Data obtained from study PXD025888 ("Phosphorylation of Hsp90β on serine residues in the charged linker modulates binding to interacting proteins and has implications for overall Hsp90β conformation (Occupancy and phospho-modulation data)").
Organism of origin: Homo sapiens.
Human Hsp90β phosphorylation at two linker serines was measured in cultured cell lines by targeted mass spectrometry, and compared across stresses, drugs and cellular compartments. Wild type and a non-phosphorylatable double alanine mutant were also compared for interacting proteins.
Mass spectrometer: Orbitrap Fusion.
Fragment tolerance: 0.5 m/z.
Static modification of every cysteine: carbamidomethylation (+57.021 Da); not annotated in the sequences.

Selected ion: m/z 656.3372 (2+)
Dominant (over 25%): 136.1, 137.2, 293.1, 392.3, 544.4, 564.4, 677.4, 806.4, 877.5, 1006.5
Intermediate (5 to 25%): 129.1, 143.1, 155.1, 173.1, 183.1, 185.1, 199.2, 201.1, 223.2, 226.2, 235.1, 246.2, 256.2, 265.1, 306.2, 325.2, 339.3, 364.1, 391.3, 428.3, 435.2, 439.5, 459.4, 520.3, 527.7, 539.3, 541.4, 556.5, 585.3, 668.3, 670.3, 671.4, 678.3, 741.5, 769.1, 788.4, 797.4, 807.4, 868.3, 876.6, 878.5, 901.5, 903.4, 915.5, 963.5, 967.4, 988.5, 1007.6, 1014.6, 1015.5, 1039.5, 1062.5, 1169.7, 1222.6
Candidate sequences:
1. AAYEAELGDAR(+10.01)K(+8.01) (confidence 99%)
PTMs: a heavy SILAC label on R11 and a heavy SILAC label on K12
Theoretical neutral mass: 1310.6585 Da
Intensity explained: 50%
Backbone bonds with an ion: 8 of 11
From protein: Prelamin-A/C (LMNA, P02545)
Taxon: Homo sapiens
Observed mass: 1310.660 Da
Ion assignments: 136.1 is imm Y, 143.1 is b2, 155.1 is y1, 306.2 is b3, 339.3 is y6++, 392.3 is y3, 435.2 is b4, 439.5 is y8++, 564.4 is y5, 585.3 is y10++, 677.4 is y6, 678.3 is y6 M+1, 788.4 is y7-H2O, 806.4 is y7, 807.4 is y7 M+1, 877.5 is y8, 878.5 is y8 M+1, 963.5 is a10, 988.5 is y9-H2O, 1006.5 is y9, 1007.6 is y9 M+1, 1169.7 is y10, 1222.6 is y11-H2O